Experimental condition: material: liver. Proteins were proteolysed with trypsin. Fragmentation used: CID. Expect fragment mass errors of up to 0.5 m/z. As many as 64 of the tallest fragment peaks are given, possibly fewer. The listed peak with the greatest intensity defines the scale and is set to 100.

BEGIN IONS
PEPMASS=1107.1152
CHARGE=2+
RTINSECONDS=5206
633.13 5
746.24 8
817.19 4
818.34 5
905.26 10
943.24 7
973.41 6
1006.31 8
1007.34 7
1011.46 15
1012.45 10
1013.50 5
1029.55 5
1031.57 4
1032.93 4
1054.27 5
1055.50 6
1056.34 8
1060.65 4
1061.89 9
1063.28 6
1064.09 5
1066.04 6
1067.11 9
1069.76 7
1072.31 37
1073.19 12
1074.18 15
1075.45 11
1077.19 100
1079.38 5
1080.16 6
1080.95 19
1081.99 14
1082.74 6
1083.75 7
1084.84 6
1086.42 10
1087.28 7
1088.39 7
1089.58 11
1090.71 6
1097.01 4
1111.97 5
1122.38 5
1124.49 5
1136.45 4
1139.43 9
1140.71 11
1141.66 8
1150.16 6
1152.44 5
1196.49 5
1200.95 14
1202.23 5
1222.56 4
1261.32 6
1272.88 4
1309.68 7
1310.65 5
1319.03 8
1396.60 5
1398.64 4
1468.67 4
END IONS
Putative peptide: [+57.0215]-M[+15.9949]ISDLIASGIQPLQNLSVLK
Reliability: 40%
Measured neutral mass: 2212.216 Da
Peak labels:
633.13,b_5
746.24,b_6
817.19,b_7
905.26,y_17^2
943.24,b_9-H2O
1011.46,y_9
1012.45,y_9+i
1056.34,b_10-H2O
1139.43,y_10
1309.68,y_12
1310.65,y_12+i
1396.60,y_13